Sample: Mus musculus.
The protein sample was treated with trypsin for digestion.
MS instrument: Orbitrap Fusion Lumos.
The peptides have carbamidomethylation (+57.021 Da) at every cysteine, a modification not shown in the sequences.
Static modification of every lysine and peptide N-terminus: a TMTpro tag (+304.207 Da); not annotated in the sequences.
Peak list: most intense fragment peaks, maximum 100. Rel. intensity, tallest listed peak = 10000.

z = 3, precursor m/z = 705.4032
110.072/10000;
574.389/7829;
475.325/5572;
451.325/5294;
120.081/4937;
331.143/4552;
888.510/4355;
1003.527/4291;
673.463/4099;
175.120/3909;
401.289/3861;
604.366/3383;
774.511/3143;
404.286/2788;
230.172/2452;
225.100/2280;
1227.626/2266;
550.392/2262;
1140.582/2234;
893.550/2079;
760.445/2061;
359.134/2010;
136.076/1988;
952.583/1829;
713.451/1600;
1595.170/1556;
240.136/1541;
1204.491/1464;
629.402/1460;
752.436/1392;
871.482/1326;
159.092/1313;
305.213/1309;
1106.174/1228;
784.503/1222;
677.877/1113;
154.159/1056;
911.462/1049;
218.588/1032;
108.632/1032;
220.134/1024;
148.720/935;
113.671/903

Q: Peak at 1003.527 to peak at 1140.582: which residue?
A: With a residue mass of 137.059, histidine (H) matches the gap of 137.055.

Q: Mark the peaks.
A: imm. H 110.07; y1 175.12; int SH 225.10; y3 401.29; b1 404.29; b2 475.33; b3 574.39; y5 629.40; b4 673.46; y6 760.45; b5 774.51; y7-17 871.48; y7 888.51; y8 1003.53; y9 1140.58; y10 1227.63

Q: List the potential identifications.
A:
#1 VAVVTLSHDQMIDLLR: 0.90

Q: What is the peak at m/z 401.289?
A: Ion y3 is the peak at m/z 401.289: the last 3 residues (LLR), charge 1+.

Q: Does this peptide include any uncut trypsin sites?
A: No missed sites.

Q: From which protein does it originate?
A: Signal-induced proliferation-associated 1-like protein 3 (Sipa1l3, G3X9J0), residues 1007 to 1022.